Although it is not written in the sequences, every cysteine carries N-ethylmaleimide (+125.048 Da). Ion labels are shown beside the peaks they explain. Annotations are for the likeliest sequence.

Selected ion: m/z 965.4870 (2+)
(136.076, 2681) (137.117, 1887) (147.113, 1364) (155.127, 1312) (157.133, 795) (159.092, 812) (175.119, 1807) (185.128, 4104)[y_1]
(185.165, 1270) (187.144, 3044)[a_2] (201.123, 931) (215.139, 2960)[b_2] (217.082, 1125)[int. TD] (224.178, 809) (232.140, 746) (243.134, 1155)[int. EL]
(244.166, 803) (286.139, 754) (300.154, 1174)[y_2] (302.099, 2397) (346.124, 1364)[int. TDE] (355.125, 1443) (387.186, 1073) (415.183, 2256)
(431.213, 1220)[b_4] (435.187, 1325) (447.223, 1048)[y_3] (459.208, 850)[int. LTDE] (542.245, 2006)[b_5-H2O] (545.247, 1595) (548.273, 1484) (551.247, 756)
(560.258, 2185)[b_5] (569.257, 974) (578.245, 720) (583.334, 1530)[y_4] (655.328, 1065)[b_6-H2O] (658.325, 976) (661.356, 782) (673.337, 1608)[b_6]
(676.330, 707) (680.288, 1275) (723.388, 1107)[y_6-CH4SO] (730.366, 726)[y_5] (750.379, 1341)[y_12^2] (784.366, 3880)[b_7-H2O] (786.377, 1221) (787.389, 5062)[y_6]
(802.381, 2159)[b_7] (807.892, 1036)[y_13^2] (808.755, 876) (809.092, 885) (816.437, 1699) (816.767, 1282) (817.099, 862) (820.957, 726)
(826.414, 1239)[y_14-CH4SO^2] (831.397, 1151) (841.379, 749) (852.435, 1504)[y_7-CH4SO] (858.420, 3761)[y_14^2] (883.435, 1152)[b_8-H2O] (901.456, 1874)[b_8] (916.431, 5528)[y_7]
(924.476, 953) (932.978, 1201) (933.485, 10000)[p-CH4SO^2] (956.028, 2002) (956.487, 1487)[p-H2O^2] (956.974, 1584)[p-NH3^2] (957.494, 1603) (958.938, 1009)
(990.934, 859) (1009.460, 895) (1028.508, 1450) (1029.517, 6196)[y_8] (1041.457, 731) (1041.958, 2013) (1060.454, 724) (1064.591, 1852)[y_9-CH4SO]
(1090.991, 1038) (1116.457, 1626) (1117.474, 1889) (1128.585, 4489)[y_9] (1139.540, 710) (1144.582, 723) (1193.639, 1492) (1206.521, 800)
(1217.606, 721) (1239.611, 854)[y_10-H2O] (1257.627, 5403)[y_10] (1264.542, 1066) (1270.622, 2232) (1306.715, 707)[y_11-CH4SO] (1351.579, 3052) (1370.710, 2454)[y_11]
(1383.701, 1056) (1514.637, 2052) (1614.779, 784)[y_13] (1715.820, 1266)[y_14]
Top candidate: TLTDELEVIEGM[+15.9949]K[+8.0142]FDR[+10.0083] - 99%
Mods: oxidation on M12, a heavy SILAC label on K13 and a heavy SILAC label on R16
Error: +3.9 ppm
Intensity explained: 56%
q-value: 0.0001
Protein: Heat shock protein 60A (Hsp60A, O02649)
Location: 202-217

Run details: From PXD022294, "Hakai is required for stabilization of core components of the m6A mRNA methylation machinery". The sample under study is from Drosophila melanogaster. Sample conditions: strain: S2R+; material: cells; silac mix: Hakai knockdown (heavy) vs lacZ control knockdown (light), forward. The digesting enzyme was trypsin. Instrument = Q Exactive Plus; fragmentation = HCD.